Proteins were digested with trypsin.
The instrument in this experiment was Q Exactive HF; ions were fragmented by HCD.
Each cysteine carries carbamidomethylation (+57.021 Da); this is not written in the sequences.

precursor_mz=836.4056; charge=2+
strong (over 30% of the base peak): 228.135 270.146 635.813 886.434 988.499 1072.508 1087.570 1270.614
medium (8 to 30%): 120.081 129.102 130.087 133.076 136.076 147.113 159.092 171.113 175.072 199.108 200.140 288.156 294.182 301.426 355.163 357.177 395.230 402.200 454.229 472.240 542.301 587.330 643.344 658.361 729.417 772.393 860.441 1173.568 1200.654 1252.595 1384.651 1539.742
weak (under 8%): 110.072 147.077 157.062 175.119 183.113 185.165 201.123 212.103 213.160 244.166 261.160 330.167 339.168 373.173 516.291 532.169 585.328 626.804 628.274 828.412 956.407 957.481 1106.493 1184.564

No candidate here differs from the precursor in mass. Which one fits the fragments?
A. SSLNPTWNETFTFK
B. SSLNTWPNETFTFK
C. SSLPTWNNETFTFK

Selected: A, SSLNPTWNETFTFK. Counting the matched b and y ions gives 15 for A, 13 for B and 10 for C.

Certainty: 0.99
Peak labels: 120.081 imm. F, 129.102 y1-H2O, 130.087 y1-NH3, 147.077 a2, 147.113 y1, 157.062 b2-H2O, 159.092 imm. W, 171.113 internal PT-CO, 175.072 b2, 183.113 internal SL-H2O, 199.108 internal PT, 200.140 internal LN-CO, 201.123 internal SL, 212.103 internal NP, 228.135 internal LN, 270.146 b3-H2O, 288.156 b3, 294.182 y2, 395.230 y3, 402.200 b4, 542.301 y4, 626.804 y10-H2O++, 628.274 internal PTWNE, 635.813 y10++, 643.344 y5, 772.393 y6, 886.434 y7, 1072.508 y8, 1173.568 y9, 1252.595 y10-H2O, 1270.614 y10, 1384.651 y11